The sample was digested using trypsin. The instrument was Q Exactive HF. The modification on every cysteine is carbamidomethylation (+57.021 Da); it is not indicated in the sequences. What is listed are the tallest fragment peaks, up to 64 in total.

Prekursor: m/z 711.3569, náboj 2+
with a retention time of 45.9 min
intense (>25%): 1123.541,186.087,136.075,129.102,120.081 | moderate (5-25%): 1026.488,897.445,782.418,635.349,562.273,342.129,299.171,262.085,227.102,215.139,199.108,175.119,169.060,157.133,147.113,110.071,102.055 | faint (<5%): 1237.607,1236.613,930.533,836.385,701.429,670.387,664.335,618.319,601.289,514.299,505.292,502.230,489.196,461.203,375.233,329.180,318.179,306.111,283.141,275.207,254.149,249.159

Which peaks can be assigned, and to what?
| m/z | ion |
|---|---|
| 102.055 | Imm-E |
| 120.081 | Imm-F |
| 136.075 | Imm-Y |
| 169.060 | b2-NH3 |
| 175.119 | y1 |
| 186.087 | b2 |
| 199.108 | internal-PE-CO |
| 227.102 | internal-PE |
| 299.171 | b3 |
| 342.129 | internal-PED |
| 375.233 | y3 |
| 489.196 | internal-PEDF |
| 562.273 | y9++ |
| 618.319 | y5-NH3 |
| 635.349 | y5 |
| 782.418 | y6 |
| 897.445 | y7 |
| 1026.488 | y8 |
| 1123.541 | y9 |
| 1236.613 | y10 |
| 1237.607 | y10 isotope |

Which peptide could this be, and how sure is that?
GQIPEDFPYTVR
Confidence in the match: 99%

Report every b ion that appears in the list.
b2 and b3.

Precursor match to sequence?
The computed m/z is 711.3566; the error is therefore +0.4 ppm.

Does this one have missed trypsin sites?
None present.

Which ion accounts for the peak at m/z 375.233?
The peak at m/z 375.233 belongs to y3, i.e. the last 3 residues (TVR), charge 1+.